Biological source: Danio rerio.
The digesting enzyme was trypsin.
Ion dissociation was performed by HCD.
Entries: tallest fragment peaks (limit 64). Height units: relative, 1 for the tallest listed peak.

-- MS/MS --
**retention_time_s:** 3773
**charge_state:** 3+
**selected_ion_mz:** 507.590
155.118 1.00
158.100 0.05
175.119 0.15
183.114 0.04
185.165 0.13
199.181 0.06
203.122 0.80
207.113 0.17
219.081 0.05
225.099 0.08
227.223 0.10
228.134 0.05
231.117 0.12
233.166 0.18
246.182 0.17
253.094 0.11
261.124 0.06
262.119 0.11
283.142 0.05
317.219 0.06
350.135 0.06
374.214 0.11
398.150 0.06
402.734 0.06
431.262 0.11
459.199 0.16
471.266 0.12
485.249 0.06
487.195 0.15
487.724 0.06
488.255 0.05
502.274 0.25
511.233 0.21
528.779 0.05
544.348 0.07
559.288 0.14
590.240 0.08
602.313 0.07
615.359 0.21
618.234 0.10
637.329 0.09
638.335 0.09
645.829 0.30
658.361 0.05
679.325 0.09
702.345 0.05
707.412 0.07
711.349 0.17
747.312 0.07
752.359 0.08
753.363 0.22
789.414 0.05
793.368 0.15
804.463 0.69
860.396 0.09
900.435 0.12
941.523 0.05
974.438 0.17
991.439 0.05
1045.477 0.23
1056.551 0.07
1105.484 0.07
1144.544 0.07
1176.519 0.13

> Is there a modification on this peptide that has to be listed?
No modification to report.

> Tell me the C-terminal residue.
K (lysine).

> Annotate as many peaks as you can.
246.18: y2
317.22: y3
431.26: y4
544.35: y5
707.41: y6
804.46: y7
402.73: y7++
941.52: y8
471.27: y8++
1056.55: y9
528.78: y9++
602.31: y10++
645.83: y11++
711.35: y12++
231.12: b2
702.35: y12-H2O++
203.12: a2
350.14: int(SFD)
487.20: int(SFDH)
488.26: int(PYIN)
559.29: int(PYINA)
658.36: int(PYINAV)

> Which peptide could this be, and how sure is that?
VMSFDHPYINAVK (high, 99%)

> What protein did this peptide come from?
Guanine nucleotide-binding protein subunit alpha-11b isoform X1 (gna11b, A0AC58GRK9), residues 121 to 133.

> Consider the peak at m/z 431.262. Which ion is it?
Ion: y4. m/z: 431.262. Corresponds to the last 4 residues (NAVK), charge 1+.